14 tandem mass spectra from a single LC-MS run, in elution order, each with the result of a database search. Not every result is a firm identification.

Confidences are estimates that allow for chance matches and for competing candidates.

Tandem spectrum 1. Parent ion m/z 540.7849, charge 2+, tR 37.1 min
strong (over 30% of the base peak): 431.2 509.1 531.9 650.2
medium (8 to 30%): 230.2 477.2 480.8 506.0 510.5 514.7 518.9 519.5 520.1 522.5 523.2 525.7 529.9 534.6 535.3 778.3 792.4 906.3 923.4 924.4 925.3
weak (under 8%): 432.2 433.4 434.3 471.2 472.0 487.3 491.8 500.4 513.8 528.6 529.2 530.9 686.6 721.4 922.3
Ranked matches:
1. (tmt)-AAYDAGQR (65%)
Labelled peaks:
- b4, 650.2
- y4, 431.2
- p-H2O++, 531.9
- b7, 906.3
- b6, 778.3
- b3, 535.3
- b5, 721.4
- y4 13C, 432.2
- y5-NH3, 529.2

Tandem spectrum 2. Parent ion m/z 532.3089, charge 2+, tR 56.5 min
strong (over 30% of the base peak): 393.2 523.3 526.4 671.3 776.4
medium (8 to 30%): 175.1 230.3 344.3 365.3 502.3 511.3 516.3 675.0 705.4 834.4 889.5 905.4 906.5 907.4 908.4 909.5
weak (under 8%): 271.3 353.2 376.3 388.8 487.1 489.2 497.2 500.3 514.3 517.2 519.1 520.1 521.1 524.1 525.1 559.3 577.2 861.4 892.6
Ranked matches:
1. (tmt)-YPSQALR (80%)
Labelled peaks:
- y6, 671.3
- b1, 393.2
- b5, 776.4
- p-H2O++, 523.3
- b6, 889.5
- a1, 365.3
- y1, 175.1
- b4, 705.4
- y2-NH3, 271.3
- b3, 577.2
- b3-H2O, 559.3
- a6, 861.4

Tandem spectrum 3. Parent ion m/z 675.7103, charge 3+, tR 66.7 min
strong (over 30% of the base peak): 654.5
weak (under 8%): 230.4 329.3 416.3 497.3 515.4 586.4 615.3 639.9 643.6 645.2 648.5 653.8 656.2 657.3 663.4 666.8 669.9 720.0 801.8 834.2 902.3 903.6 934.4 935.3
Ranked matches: unassigned

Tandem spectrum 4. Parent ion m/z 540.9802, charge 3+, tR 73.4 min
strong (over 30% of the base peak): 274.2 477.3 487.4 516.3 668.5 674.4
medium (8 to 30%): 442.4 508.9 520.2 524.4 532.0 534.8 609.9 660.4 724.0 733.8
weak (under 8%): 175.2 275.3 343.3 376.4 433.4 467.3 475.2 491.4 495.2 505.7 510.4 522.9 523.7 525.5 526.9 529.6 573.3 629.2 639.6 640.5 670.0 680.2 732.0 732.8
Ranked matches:
1. (tmt)-LVPEAPRPEEVR (85%)
Cleavages seen: 7 of 11
Protein match: F-box domain-containing protein (PAPYR_8058, A0ABQ8UIL6)
Residues whose order the peaks leave open: P3-E4, A5-R7, P8-E9
Labelled peaks:
- b10++, 674.4
- y8++, 477.3
- b4, 668.5
- y2, 274.2
- b11++, 724.0
- b9++, 609.9
- b2, 442.4
- y1, 175.2
- y5, 629.2
- b1, 343.3

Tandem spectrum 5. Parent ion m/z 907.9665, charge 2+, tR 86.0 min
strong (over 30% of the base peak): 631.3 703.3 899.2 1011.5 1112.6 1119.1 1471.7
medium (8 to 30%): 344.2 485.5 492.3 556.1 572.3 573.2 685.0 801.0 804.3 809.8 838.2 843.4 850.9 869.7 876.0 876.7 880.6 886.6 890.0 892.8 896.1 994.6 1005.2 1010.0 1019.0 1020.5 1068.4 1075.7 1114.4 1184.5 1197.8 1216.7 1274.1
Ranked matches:
1. (tmt)-NPFDTPAPDTVQQR (90%)
Cleavages seen: 5 of 13
Protein match: Uncharacterized protein (PAPYR_8975, A0ABQ8U9G1)
Residues whose order the peaks leave open: P2-D4, P6-A7, P8-D9, T10-R14
Labelled peaks:
- b4, 703.3
- y10, 1112.6
- p-H2O++, 899.2
- y5, 631.3
- y13, 1471.7
- y9, 1011.5
- b9, 1184.5
- b5, 804.3
- y7, 843.4
- b1, 344.2

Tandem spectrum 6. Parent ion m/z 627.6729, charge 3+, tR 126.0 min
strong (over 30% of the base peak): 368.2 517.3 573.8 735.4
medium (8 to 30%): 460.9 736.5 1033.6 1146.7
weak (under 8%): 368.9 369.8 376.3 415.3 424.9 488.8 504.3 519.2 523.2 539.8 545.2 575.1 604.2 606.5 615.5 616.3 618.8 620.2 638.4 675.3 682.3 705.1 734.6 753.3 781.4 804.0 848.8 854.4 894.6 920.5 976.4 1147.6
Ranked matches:
1. (tmt)-C(cam)VEAC(cam)ALLPDFK(tmt) (99%)
Cleavages seen: 6 of 11
Protein match: Multidrug resistance-associated protein (PAPYR_3321, A0ABQ8UMA8)
Residues whose order the peaks leave open: C1-A6
Labelled peaks:
- b8++, 573.8
- y4, 735.4
- y4++, 368.2
- b8, 1146.7
- y4 13C, 736.5
- b6++, 460.9
- b7, 1033.6
- y5++, 424.9
- b6, 920.5
- y1, 376.3
- y2, 523.2
- b8 13C, 1147.6
- y3, 638.4

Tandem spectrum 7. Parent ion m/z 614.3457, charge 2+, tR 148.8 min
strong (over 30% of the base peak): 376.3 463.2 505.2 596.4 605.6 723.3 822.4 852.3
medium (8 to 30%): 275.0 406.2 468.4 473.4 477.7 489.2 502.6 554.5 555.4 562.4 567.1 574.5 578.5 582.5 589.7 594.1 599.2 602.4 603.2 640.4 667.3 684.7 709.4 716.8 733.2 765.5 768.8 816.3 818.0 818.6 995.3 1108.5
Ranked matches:
1. (ac)-SYLGFLEK(tmt) (75%)
Labelled peaks:
- y2, 505.2
- p-H2O++, 605.6
- y1, 376.3
- b4, 463.2
- b6, 723.3
- b7, 852.3
- y5, 822.4
- y4, 765.5
- y6++, 468.4
- b3, 406.2
- b2-H2O, 275.0

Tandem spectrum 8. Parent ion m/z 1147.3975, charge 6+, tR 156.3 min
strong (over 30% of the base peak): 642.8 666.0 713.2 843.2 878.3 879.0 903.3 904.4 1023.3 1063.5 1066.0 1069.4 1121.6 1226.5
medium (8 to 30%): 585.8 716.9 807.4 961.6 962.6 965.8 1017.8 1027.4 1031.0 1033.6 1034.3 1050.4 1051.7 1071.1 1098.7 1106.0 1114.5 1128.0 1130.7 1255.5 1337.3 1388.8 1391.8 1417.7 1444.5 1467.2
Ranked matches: not identified

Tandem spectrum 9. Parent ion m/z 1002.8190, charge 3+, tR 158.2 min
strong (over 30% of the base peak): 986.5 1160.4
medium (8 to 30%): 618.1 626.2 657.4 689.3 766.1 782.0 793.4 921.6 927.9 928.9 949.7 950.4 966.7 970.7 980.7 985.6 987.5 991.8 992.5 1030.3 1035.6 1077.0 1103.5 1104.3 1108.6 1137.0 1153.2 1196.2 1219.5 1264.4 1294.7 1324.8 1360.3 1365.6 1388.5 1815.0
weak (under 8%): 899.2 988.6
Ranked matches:
1. (tmt)-GGPPSPAGAGSSGDFIESAWFLAEEAGGR (90%)
Cleavages seen: 8 of 28
Protein match: Serine/threonine-protein phosphatase (PAPYR_6496, A0ABQ8UF97)
Residues whose order the peaks leave open: G1-A7, G8-A9, G10-G13, D14-W20, E24-G27, G28-R29
Labelled peaks:
- b7, 793.4
- y7, 689.3
- b21++, 1103.5
- b9, 921.6
- y9, 949.7
- y6, 618.1
- b27++, 1388.5
- y16++, 899.2

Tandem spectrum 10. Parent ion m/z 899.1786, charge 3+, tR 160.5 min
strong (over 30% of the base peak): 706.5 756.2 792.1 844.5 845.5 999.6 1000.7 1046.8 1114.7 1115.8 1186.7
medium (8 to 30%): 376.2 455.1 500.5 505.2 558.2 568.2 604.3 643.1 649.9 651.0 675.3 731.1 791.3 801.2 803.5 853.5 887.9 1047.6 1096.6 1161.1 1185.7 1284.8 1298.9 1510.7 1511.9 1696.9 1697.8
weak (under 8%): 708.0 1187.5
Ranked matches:
1. (tmt)-EHPEMNFIGMLLGPRGVVLK(tmt) (30%)
Labelled peaks:
- y11++, 706.5
- b7, 1114.7
- b7 13C, 1115.8
- b5, 853.5
- y13++, 791.3
- b7++, 558.2
- b19++, 1161.1
- b9, 1284.8
- b7-H2O, 1096.6
- y1, 376.2
- b11-H2O, 1510.7
- b9++, 643.1
- b10++, 708.0

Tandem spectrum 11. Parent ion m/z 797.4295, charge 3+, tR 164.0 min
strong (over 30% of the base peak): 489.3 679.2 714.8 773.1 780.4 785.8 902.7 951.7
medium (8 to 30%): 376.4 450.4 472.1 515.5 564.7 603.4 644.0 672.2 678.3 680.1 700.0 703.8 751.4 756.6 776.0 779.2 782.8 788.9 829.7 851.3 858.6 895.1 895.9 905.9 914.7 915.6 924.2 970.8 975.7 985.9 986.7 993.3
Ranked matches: unknown

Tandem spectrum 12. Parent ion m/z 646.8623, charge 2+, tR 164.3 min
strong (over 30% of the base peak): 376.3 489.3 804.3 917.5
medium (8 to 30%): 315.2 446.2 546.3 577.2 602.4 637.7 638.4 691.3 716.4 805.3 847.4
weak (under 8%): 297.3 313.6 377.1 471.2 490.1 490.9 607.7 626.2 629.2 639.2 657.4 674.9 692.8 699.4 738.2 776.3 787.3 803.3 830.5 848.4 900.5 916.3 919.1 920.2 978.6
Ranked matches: no confident match

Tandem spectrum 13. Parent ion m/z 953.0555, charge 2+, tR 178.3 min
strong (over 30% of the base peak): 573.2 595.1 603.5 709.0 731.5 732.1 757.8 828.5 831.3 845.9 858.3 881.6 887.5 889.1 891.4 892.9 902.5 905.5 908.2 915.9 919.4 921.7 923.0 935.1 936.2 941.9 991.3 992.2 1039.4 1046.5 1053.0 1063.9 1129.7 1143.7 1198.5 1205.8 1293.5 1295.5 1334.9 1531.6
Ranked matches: unassigned

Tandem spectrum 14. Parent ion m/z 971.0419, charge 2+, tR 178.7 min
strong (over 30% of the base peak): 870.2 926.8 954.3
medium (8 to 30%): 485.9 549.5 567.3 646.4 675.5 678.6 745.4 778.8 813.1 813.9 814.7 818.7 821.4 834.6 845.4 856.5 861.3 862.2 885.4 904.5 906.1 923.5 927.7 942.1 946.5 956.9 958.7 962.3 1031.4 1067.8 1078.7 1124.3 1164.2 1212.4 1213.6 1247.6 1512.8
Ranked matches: unidentified

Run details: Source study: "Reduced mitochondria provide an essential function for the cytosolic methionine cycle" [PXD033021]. The specimen is from Paratrimastix pyriformis. Sample conditions: material: cells; tmt channels: differential centrifugation subcellular fractions (LOPIT). Proteins were subjected to digestion with trypsin. Peptides were fragmented with CID and the spectra were recorded on Orbitrap Fusion. MS2 resolution: low (0.5 m/z tolerance).